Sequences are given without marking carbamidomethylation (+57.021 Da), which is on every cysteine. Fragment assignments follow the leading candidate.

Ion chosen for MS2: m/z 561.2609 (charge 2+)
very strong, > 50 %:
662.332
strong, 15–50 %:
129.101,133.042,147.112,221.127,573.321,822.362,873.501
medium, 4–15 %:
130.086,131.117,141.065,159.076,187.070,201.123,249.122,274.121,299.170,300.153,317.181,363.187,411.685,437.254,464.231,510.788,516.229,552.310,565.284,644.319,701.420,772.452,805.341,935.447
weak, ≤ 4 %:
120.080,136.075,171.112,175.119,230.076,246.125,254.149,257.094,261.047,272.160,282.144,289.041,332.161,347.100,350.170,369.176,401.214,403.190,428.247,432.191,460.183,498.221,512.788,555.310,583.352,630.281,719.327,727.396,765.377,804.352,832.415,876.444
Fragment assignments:
* 147.112 = y1
* 363.187 = y3
* 464.231 = y4
* 565.284 = y5
* 662.332 = y6
* 822.362 = y7
* 411.685 = y7²⁺
* 935.447 = y8
* 187.070 = b2
* 300.153 = b3
* 460.183 = b4
* 129.101 = y1-H2O
* 130.086 = y1-NH3
* 644.319 = y6-H2O
* 804.352 = y7-H2O
* 805.341 = y7-NH3
* 282.144 = b3-H2O
* 159.076 = a2
* 272.160 = a3
* 432.191 = a4
* 246.125 = int(LC-CO)
* 274.121 = int(LC)
* 516.229 = int(PTTSE)
* 133.042 = imm(C(cam))
Assignment: ADLCPTTSEK 0.99
Error: +0.2 ppm; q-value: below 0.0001; Species: Caenorhabditis elegans; Measured neutral mass: 1120.507 Da; Order not fixed by the main ion series: A1-D2, S8-E9

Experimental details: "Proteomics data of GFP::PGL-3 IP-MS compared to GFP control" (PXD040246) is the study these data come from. The analysed material came from Caenorhabditis elegans. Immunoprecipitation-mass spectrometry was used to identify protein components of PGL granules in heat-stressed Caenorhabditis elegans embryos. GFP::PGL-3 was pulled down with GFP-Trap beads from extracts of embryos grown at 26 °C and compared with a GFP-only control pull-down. Experimental condition: material: embryos; treatment: heat stress (26 °C); extract: GFP-Trap immunoprecipitation. Proteolysis was carried out with trypsin. The measurements used Orbitrap Exploris 480 as the mass spectrometer and HCD for fragmentation.